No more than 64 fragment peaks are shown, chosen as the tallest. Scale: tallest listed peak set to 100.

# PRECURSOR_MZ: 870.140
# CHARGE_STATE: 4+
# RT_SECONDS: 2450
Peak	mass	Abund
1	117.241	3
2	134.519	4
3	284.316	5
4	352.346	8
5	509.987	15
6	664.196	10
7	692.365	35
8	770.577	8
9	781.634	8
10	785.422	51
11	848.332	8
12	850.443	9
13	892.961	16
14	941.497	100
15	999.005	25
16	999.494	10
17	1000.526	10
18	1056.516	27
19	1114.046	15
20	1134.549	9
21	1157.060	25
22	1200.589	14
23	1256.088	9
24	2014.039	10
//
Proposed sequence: DSSGQEDETQSSNDDPSQSVASQDAQEIIRPR via the M+1 peak
Probability correct: 90%
Mods: none; Share of listed intensity explained: 70%; Bond coverage: 8 of 31; Species: Homo sapiens; Observed mass: 3476.531 Da (M+1 peak); Order not shown by the fragments: D1-Q10, S12-N13, S17-Q18, S19-V20, A21-R32
Interpreted peaks: {"692.37": "y_12^2", "785.42": "y_14^2", "892.96": "y_16^2", "941.50": "y_17^2", "999.01": "y_18^2", "1056.52": "y_19^2", "1157.06": "y_21^2", "1200.59": "y_22^2", "1256.09": "y_23-NH3^2"}

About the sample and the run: The analysed material came from Homo sapiens. Proteolysis: trypsin. The experiment used HCD for fragmentation.